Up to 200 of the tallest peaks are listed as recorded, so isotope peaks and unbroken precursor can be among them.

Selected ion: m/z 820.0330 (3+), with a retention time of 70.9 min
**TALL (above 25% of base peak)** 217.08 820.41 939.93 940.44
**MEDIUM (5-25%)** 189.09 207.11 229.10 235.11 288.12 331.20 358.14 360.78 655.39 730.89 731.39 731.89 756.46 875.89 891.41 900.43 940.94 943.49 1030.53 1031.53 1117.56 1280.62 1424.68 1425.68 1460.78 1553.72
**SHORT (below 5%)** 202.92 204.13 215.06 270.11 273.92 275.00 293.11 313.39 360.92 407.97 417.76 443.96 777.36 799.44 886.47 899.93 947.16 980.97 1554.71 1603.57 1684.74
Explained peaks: 331.20 is y3 +PSK; 655.39 is y6 +PAR; 799.44 is y8 +GS; 886.47 is y9 +S; 943.49 is y10 +G; 1030.53 is y11 +S; 1117.56 is y12 +S; 1280.62 is y13 +Y; 1424.68 is y15 +GS; 1553.72 is y16 +E; 777.36 is y16 2+; 1684.74 is y17 +M; 891.41 is y18 2+ +P; 939.93 is y19 2+ +P; 217.08 is b2 +SE; 288.12 is b3 +A; 270.11 is b3-H2O; 189.09 is a2; 207.11 is int(AY-CO); 229.10 is int(PM); 235.11 is int(AY); 293.11 is int(YE); 358.14 is int(PME); 940.44 is y19 2+ isotope; 940.94 is y19 2+ 2nd isotope; 1031.53 is y11 isotope; 1425.68 is y15 isotope; 1554.71 is y16 isotope
Best match: SEAYEPPMEGSYSSGSGSPARPSK
Probability correct: 99%
Not ruled out: -
Mods: none | Error: +0.7 ppm | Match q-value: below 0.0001 | From protein: ATP-dependent Clp protease, ATP-binding subunit ClpC (clpC, Q8KFX9) | Protein positions: 147-170 | Organism: Chlorobaculum tepidum | Order not fixed by the main ion series: S1-E2, Y4-E5, G10-S11, G17-S18, P19-R21, P22-K24

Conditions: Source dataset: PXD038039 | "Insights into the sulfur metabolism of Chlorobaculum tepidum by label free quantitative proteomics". Sample source (organism): Chlorobaculum tepidum TLS. Experimental condition: material: whole cell lysate; time: 40 hours post incubation. The proteins were cleaved with trypsin. Fragmentation: HCD.